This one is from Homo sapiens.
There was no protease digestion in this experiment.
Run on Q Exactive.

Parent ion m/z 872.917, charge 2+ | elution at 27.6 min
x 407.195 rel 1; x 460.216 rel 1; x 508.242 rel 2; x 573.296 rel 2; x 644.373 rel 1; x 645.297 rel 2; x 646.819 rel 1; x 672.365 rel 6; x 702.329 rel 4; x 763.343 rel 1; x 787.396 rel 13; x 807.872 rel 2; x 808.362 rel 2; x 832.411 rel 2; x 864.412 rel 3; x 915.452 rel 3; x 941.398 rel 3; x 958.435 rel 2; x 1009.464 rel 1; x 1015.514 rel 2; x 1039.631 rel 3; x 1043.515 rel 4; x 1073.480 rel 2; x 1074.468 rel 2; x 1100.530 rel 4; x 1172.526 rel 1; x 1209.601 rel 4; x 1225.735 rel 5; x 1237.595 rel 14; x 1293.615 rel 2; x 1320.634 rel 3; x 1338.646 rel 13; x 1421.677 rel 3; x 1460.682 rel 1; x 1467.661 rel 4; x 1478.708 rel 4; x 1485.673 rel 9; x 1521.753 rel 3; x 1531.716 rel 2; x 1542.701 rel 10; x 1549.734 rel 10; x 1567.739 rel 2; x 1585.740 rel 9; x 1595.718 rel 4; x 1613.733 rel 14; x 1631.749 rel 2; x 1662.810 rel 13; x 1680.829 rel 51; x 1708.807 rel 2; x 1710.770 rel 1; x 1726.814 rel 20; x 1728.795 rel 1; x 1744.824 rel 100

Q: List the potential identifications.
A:
- SRSEIVDQQGHTM[Oxidation]GAL (99%)

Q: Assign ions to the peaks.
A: y4 (407.195), b4 (460.216), y5 (508.242), b5 (573.296), a6 (644.373), y6 (645.297), b6 (672.365), y7 (702.329), b14-NH3++ (763.343), b7 (787.396), precursor-NH3++ (864.412), b8 (915.452), y9-NH3 (941.398), y9 (958.435), y10-CH4SO (1009.464), a9 (1015.514), b9 (1043.515), y10 (1073.480), b10 (1100.530), y11 (1172.526), a11 (1209.601), b11 (1237.595), b12-H2O (1320.634), b12 (1338.646), b13-CH4SO (1421.677), b13-H2O (1467.661), b13 (1485.673), b14 (1542.701), b15-CH4SO (1549.734), a15 (1585.740), b15-H2O (1595.718), b15 (1613.733), precursor (1744.824)